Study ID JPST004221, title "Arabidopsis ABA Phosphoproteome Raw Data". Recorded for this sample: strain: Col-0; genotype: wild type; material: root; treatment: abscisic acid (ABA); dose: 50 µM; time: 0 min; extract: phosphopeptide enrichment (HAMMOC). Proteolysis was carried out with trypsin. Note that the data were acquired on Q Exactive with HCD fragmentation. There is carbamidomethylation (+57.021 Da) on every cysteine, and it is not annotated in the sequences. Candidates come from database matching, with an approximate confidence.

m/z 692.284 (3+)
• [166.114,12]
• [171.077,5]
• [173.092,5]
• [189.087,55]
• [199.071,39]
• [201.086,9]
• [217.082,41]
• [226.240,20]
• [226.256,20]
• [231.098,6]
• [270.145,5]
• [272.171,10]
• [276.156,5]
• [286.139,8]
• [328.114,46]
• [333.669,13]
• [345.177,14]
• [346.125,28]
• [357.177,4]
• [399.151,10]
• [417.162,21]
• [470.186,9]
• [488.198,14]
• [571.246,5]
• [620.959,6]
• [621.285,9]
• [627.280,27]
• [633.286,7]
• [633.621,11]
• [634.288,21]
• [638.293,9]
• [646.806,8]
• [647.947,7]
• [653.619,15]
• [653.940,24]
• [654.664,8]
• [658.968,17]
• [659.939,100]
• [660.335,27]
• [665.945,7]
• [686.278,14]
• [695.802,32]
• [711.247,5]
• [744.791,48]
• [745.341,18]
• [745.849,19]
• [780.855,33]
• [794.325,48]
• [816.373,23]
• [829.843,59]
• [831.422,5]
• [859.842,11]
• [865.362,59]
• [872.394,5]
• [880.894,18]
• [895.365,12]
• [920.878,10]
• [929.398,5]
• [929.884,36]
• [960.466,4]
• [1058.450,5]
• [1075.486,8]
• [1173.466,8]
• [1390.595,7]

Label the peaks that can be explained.
- 276.156: y2+
- 571.246: y4+
- 929.398: y8+
- 1058.450: y9+
- 1173.466: y10+
- 744.791: y13++
- 794.325: y14++
- 829.843: y15++
- 865.362: y16++
- 929.884: y17++
- 653.940: y18+++
- 217.082: b2+
- 346.125: b3+
- 417.162: b4+
- 488.198: b5+
- 345.177: y3-H3PO4+
- 173.092: y3-H3PO4++
- 831.422: y8-H3PO4+
- 960.466: y9-H3PO4+
- 1075.486: y10-H3PO4+
- 638.293: y12-H3PO4++
- 1390.595: y13-H3PO4+
- 695.802: y13-H3PO4++
- 745.341: y14-H3PO4++
- 780.855: y15-H3PO4++
- 816.373: y16-H3PO4++
- 880.894: y17-H3PO4++
- 920.878: y17-H2O++
- 199.071: b2-H2O+
- 328.114: b3-H2O+
- 399.151: b4-H2O+
- 470.186: b5-H2O+
- 189.087: a2+
- 686.278: parent-H2O+++
- 201.086: int. EA
- 231.098: int. TE
- 286.139: int. AVD
- 357.177: int. AAVD
- 745.849: y14-H3PO4++ M+1

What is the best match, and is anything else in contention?
DTEAAVDAEDESAAEKS[Phospho]EK - 0.99